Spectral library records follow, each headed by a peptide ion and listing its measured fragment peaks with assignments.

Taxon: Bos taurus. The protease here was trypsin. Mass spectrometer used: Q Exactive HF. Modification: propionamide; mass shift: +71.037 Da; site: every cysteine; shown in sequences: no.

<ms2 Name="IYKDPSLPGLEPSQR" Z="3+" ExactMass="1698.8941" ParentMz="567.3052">
<x>120.081 127.087 129.102 130.087 136.076 145.097 147.113 155.081 170.093 173.092 175.119 212.959 213.088 226.119 231.098 237.135 240.171 241.082 244.134 246.090 249.160 268.166 277.156 280.167 302.136 357.214 366.730 368.231 385.256 390.210 397.209 401.207 403.232 413.206 442.236 470.237 474.331 480.787 487.263 490.261 510.265 520.273 538.261 541.299 589.333 595.393 616.305 660.433 677.376 677.886 686.351 702.414 704.360 729.387 732.459 786.411 799.443 817.446 831.522 876.508 883.462 900.516 960.568 971.521</x>
<RelativeIntensity>8.0 5.4 32.0 7.4 20.8 8.4 11.1 26.7 5.1 16.8 24.6 5.2 6.0 10.8 4.9 7.1 5.8 4.7 19.3 4.8 14.1 14.6 5.6 5.0 23.2 4.5 24.5 4.5 9.5 5.5 21.1 5.3 5.7 5.7 70.5 6.4 5.1 4.8 100.0 7.6 15.6 12.2 19.8 15.6 10.3 91.0 26.2 9.8 7.2 5.7 10.9 7.4 14.6 16.1 22.3 42.3 4.6 22.0 4.8 8.6 46.8 6.8 5.2 5.3</RelativeIntensity>
<ann>"" "internal PG-CO" "" "" "Imm-Y" "" "" "internal PG" "" "" "y1" "" "internal DP" "" "" "" "" "" "y4 2+" "" "a2" "internal LPG" "b2" "" "" "" "" "" "" "y3" "internal PGLE" "" "" "internal DPSL" "y8 2+" "y4-NH3" "" "" "y4" "y9-NH3 2+" "" "b4" "" "" "" "" "y5" "" "" "" "b6-H2O" "" "b6" "y6" "" "y7" "" "b7" "" "" "y8" "" "" "b9"</ann>
</ms2>
Probability correct: 99%

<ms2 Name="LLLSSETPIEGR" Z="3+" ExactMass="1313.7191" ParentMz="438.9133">
<x>98.892 102.055 110.071 120.081 129.102 130.087 131.349 132.758 136.076 143.118 147.113 155.118 173.127 175.119 183.149 199.180 201.124 207.113 217.081 227.175 232.140 233.165 235.106 260.196 261.159 270.144 286.163 303.557 348.191 357.176 361.184 375.225 387.150 416.262 430.192 442.265 474.268 503.281 504.246 529.345 571.319 616.363 642.430 672.368 701.134 713.462 763.429 888.437 1109.680</x>
<RelativeIntensity>5.8 13.1 9.2 62.5 19.6 6.8 6.0 6.9 47.6 27.7 25.1 8.2 7.9 17.3 23.4 59.7 18.4 33.4 7.9 37.9 24.4 83.3 32.1 29.1 25.1 7.0 67.0 17.5 7.1 28.5 44.7 16.0 11.6 44.8 6.9 8.7 31.6 10.8 7.8 28.0 100.0 78.8 28.9 10.3 7.0 14.5 59.8 11.5 7.5</RelativeIntensity>
<ann>"" "Imm-E" "" "" "" "" "" "" "" "" "" "" "" "y1" "" "a2" "" "" "" "b2" "y2" "" "" "" "" "" "y5 2+" "" "" "" "y3" "" "" "" "" "" "y4" "" "" "" "y5" "" "" "y6" "" "" "" "y8" ""</ann>
</ms2>
Probability correct: 99%